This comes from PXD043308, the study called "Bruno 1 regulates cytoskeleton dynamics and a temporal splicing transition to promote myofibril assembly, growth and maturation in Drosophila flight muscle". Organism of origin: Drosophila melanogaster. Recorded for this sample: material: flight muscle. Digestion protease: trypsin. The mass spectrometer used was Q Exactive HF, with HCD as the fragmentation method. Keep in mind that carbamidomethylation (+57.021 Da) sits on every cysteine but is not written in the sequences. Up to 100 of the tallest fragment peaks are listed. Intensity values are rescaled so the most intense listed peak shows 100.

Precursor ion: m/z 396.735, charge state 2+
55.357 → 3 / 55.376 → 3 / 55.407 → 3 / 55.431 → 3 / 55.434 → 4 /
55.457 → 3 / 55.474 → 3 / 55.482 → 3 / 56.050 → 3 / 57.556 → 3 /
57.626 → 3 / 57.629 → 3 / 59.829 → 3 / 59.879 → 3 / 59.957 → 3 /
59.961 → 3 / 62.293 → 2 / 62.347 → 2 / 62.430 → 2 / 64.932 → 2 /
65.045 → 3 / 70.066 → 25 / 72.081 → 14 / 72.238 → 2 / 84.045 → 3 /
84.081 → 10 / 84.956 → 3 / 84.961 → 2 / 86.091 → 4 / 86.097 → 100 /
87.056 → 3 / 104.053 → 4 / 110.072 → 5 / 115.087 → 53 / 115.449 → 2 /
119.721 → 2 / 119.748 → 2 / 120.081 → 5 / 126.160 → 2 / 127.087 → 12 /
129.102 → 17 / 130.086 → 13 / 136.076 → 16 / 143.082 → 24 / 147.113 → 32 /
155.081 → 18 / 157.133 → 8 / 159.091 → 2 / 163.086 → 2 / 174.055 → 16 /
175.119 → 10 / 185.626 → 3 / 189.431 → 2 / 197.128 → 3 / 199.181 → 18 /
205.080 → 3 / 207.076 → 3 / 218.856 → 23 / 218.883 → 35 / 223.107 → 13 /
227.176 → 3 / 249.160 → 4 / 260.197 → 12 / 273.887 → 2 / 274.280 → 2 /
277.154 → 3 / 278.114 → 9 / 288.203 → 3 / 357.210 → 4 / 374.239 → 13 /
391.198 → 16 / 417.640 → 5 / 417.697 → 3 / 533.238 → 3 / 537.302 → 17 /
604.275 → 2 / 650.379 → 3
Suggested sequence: AALYNLK
Confidence: confident
PTMs: none
Calculated mass: 791.4541 Da
Explained intensity: 51%
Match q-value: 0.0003
Source protein: Eukaryotic translation initiation factor 2A (eIF2A, Q9VNX8)
Species: Drosophila melanogaster
Neutral mass: 791.455 Da
Residues the ladder does not order: none
Annotated peaks: y(1) = 147.11, y(2) = 260.20, y(3) = 374.24, y(4) = 537.30, y(5) = 650.38, b(2) = 143.08, y(1)-H2O = 129.10, y(1)-NH3 = 130.09, y(3)-NH3 = 357.21, a(2) = 115.09, LY-CO internal = 249.16, LY internal = 277.15, YN internal = 278.11, LYN internal = 391.20, imm K-NH3 = 84.08, imm L/I = 86.10, imm N = 87.06, imm Y = 136.08